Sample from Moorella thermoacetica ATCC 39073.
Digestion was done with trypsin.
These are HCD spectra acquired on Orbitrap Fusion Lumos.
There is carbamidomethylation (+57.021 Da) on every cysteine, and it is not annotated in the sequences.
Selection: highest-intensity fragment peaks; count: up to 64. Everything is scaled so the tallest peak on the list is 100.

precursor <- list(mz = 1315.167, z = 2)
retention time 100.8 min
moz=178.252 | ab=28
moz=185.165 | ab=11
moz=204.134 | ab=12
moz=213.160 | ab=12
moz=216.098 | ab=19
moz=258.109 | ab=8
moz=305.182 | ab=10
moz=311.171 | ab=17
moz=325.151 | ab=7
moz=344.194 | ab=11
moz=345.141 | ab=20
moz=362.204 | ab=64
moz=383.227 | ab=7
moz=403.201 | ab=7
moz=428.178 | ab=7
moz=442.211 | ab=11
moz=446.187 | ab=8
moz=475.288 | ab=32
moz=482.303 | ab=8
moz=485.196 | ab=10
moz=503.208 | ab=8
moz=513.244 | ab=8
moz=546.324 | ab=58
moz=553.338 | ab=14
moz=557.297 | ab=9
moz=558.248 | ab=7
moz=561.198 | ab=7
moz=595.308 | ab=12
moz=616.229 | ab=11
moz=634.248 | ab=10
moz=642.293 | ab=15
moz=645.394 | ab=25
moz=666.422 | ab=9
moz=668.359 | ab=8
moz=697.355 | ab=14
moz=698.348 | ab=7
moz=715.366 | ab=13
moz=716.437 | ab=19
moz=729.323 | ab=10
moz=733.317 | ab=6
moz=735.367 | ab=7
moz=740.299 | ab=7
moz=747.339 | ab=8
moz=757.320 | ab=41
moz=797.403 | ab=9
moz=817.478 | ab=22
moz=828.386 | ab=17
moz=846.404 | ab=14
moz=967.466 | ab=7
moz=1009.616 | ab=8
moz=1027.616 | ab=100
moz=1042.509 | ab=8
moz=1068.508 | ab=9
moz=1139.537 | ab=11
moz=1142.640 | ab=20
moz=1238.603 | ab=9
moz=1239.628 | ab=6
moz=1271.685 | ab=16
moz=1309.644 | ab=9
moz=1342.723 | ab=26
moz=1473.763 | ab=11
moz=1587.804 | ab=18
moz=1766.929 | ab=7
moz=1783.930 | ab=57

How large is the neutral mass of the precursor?
Subtract 1.00728 from the m/z and multiply the result by 2: 2628.319 Da.

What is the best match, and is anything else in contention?
LVSQETGMPVNMAEDPLTAVAIGTGK
ID confidence: secure

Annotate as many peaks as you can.
- 185.17: a2
- 204.13: y2
- 213.16: b2
- 216.10: SQ internal
- 258.11: QE internal
- 305.18: y3
- 311.17: PVN internal
- 344.19: y4-H2O
- 345.14: SQE internal
- 362.20: y4
- 383.23: PLTA internal
- 442.21: MPVN internal
- 446.19: SQET internal
- 475.29: y5
- 546.32: y6
- 553.34: PLTAVA internal
- 557.30: b5
- 642.29: PVNMAE internal
- 645.39: y7
- 697.36: b7-H2O
- 715.37: b7
- 716.44: y8
- 817.48: y9
- 828.39: b8-H2O
- 846.40: b8
- 1027.62: y11
- 1139.54: b11-NH3
- 1142.64: y12
- 1271.69: y13
- 1342.72: y14
- 1473.76: y15
- 1587.80: y16
- 1783.93: y18

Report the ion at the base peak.
m/z 1027.616 is y11: the last 11 residues (PLTAVAIGTGK), charge 1+.

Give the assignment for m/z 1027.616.
m/z 1027.616 is assigned as y11, that is, the last 11 residues (PLTAVAIGTGK), charge 1+.